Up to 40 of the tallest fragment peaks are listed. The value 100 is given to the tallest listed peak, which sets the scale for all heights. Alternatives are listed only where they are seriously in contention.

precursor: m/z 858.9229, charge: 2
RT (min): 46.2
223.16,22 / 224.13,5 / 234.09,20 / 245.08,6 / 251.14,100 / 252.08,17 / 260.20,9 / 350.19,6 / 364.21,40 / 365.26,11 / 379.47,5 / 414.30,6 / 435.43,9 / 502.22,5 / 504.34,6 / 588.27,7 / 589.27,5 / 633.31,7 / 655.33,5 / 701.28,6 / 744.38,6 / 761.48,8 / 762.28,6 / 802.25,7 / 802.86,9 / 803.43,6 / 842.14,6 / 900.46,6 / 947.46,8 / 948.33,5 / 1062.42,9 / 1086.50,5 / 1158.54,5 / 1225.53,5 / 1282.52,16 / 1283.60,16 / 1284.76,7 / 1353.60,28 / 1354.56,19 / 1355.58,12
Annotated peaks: 223.16 (a(2)); 234.09 (b(2)-NH3); 251.14 (b(2)); 260.20 (y(2)); 364.21 (b(3)); 365.26 (b(3) isotope); 435.43 (b(4)); 504.34 (y(4)); 633.31 (y(5)); 655.33 (b(6)); 744.38 (y(6)-NH3); 761.48 (y(6)); 802.86 (y(14)++); 947.46 (y(8)); 948.33 (y(8) isotope); 1062.42 (y(9)); 1225.53 (y(10)); 1282.52 (y(11)); 1283.60 (y(11) isotope); 1353.60 (y(12)); 1354.56 (y(12) isotope)
Interpretation: LHLAGYDSVQEEDLK [99%]
PTMs: none
Elemental formula: C75H117N19O27
Calculated mass: 1715.8366 Da
Error: -3.1 ppm
Intensity explained: 74%
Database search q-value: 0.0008
Taxon: Arabidopsis thaliana
Observed mass: 1715.831 Da
Cleavage: one end was not made by the enzyme
Order not fixed by the main ion series: S8-V9, E12-D13, L14-K15

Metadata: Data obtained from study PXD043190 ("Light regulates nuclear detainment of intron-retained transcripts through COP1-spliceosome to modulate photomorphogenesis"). The analysed material came from Arabidopsis thaliana. Enzymatic digestion was performed using trypsin. Instrument = Orbitrap Fusion; fragmentation = HCD. Fragment tolerance: 0.5 m/z.